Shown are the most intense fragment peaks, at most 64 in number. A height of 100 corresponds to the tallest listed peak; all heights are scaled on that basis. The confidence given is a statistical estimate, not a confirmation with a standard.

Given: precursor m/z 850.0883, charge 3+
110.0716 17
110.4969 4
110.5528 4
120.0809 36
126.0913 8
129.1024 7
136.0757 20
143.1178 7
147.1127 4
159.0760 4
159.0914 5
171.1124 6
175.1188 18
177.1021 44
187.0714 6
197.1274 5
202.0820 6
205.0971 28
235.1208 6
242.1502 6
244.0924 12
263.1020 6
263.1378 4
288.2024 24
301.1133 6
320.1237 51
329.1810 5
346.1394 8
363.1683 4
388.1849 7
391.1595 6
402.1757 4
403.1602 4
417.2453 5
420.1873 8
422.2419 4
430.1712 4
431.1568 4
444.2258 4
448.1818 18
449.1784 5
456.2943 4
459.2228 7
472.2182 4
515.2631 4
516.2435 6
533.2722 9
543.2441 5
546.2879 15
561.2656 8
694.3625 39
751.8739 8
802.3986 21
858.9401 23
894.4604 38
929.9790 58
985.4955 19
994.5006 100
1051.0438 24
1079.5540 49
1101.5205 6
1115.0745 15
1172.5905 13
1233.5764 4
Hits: {"GFDAGIEAALTDK(+42.01)VTAERDEELR": "99%"}
Chemical formula: C108H174N30O41
Calculated mass: 2547.2453 Da
Cleavages seen: 15 of 22
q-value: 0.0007
Protein: Xaa-Pro aminopeptidase 1 (pepPI, P0A3Z1)
Species: Streptomyces coelicolor
Precursor neutral mass: 2547.243 Da
Fragment assignments:
110.0716 17 none
110.4969 4 none
110.5528 4 none
120.0809 36 imm(F)
126.0913 8 imm(K(ac)-NH3)
129.1024 7 none
136.0757 20 none
143.1178 7 imm(K(ac))
147.1127 4 none
159.0760 4 DA-CO internal
159.0914 5 none
171.1124 6 GI internal
175.1188 18 y1+
177.1021 44 a2+
187.0714 6 DA internal
197.1274 5 none
202.0820 6 none
205.0971 28 b2+
235.1208 6 none
242.1502 6 AGI internal
244.0924 12 DAG internal
263.1020 6 FD internal
263.1378 4 none
288.2024 24 y2+
301.1133 6 none
320.1237 51 b3+
329.1810 5 none
346.1394 8 none
363.1683 4 a4+
388.1849 7 none
391.1595 6 b4+
402.1757 4 none
403.1602 4 none
417.2453 5 y3+
420.1873 8 a5+
422.2419 4 none
430.1712 4 b5-H2O+
431.1568 4 none
444.2258 4 none
448.1818 18 b5+
449.1784 5 none
456.2943 4 none
459.2228 7 none
472.2182 4 AERD internal
515.2631 4 none
516.2435 6 none
533.2722 9 a6+
543.2441 5 none
546.2879 15 y4+
561.2656 8 b6+
694.3625 39 y11++
751.8739 8 y12++
802.3986 21 y13++
858.9401 23 y14++
894.4604 38 y15++
929.9790 58 y16++
985.4955 19 y17-H2O++
994.5006 100 y17++
1051.0438 24 y18++
1079.5540 49 y19++
1101.5205 6 y9-NH3+
1115.0745 15 y20++
1172.5905 13 y21++
1233.5764 4 none

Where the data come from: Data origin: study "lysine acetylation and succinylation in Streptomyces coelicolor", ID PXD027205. The biological source of the sample is Streptomyces coelicolor. Experimental condition: strain: M145; material: mycelium cells; medium: TSB with 50 mM glucose; time: log phase, 2 days. Digestion enzyme: trypsin. For these measurements the instrument was Q Exactive HF-X and fragmentation was done by HCD.